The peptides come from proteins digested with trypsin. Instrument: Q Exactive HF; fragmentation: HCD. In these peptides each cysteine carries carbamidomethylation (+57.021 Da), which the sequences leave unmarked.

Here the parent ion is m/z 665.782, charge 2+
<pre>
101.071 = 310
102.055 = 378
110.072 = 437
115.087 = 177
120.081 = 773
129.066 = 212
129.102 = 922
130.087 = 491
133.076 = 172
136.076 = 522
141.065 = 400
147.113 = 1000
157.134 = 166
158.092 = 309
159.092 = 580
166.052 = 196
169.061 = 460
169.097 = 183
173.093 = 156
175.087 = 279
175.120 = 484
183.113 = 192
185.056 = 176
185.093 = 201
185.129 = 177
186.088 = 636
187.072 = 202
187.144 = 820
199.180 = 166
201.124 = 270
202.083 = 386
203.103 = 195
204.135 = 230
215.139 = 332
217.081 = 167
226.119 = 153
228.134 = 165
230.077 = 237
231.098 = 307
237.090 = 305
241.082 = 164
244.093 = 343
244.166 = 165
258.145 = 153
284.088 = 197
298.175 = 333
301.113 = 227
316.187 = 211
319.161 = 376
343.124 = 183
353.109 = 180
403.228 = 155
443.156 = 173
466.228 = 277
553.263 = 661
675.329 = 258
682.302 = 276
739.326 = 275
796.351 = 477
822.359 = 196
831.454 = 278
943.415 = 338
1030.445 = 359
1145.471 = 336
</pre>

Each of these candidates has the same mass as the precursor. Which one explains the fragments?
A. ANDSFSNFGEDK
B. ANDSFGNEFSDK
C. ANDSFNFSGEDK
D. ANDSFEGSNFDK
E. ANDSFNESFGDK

ANDSFNESFGDK (E). Tally of matched b and y ions: 7 for A, 8 for B, 8 for C, 7 for D and 11 for E.

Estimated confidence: 99%
Marked peaks:
  147.113 y1
  129.102 y1-H2O
  120.081 Imm-F
  553.263 y5
  186.088 b2
  130.087 y1-NH3
  796.351 y7
  169.061 b2-NH3
  102.055 Imm-E
  319.161 y3
  1030.445 y9
  943.415 y8
  1145.471 y10
  158.092 a2
  466.228 y4
  682.302 y6
  301.113 b3
  284.088 b3-NH3